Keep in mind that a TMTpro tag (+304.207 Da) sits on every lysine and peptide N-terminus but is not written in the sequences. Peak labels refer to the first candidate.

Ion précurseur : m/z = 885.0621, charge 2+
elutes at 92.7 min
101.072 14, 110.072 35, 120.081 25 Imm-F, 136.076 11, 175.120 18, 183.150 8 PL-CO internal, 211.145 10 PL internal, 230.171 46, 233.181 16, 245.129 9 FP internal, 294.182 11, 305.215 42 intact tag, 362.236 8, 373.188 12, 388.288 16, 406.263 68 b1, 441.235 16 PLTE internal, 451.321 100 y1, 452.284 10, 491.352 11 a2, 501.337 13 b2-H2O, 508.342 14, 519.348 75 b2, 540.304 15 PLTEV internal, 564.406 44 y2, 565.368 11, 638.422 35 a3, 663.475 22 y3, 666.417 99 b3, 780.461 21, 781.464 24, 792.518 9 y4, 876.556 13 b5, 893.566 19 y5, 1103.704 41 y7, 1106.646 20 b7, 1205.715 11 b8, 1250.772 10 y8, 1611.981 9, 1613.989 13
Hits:
- TLFPLTEVIK	99%
Modified residues: only the fixed ones
Molecular formula: C72[13C]14H143N13[15N]4O21
Theoretical neutral mass: 1768.0996 Da
Precursor error: +5.7 ppm
Backbone bonds with an ion: 8 of 9
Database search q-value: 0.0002
Protein match: X-ray repair cross-complementing protein 5 (Xrcc5, P27641)
Position in protein: 535-544
Species: Mus musculus
Stretches of unproven order: P4-L5

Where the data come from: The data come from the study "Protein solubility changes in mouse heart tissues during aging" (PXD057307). This sample is of Mus musculus origin. Sample conditions: material: heart tissue; fraction: 40. Proteins were cut into peptides with trypsin. Acquired on Q Exactive HF with HCD.